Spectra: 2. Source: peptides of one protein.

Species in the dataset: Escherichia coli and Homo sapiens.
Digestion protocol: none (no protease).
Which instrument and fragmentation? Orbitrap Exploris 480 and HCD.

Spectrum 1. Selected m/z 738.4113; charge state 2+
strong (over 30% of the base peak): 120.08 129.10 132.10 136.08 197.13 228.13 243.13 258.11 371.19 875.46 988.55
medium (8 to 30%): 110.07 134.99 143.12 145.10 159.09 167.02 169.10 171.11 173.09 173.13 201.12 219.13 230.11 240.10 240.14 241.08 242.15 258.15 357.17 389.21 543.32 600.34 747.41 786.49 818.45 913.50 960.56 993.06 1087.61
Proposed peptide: TAEKLGFAGLVQEI 99%
Annotated peaks: 132.10 [y1] | 389.21 [y3] | 173.09 [b2] | 543.32 [b5] | 600.34 [b6] | 747.41 [b7] | 818.45 [b8] | 875.46 [b9] | 988.55 [b10] | 1087.61 [b11] | 243.13 [y2-H2O] | 371.19 [y3-H2O] | 145.10 [a2] | 960.56 [a10] | 143.12 [int. LG-CO] | 171.11 [int. LG] | 228.13 [int. VQ] | 230.11 [int. QE-CO] | 240.10 [int. QE-H2O] | 240.14 [int. EK-H2O] | 242.15 [int. AGL] | 258.11 [int. QE] | 258.15 [int. EK] | 120.08 [immonium F]

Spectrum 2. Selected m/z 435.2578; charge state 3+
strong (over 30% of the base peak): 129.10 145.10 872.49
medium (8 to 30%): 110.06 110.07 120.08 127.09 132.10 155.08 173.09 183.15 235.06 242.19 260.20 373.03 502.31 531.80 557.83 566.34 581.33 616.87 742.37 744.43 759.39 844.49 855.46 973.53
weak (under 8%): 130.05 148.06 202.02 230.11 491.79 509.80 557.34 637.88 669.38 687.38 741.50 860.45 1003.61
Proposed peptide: ATQMVRMILKI 99%
Annotated peaks: 132.10 [y1] | 260.20 [y2] | 1003.61 [y8] | 502.31 [y8^2+] | 566.34 [y9^2+] | 616.87 [y10^2+] | 173.09 [b2] | 242.19 [y2-H2O] | 557.83 [y9-NH3^2+] | 155.08 [b2-H2O] | 145.10 [a2]

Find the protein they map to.
T-complex protein 1 subunit epsilon (CCT5, P48643, Homo sapiens).

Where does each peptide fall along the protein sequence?
TAEKLGFAGLVQEI (349-362), ATQMVRMILKI (520-530).

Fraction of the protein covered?
The coverage comes to 25 of 541 residues, or 5%.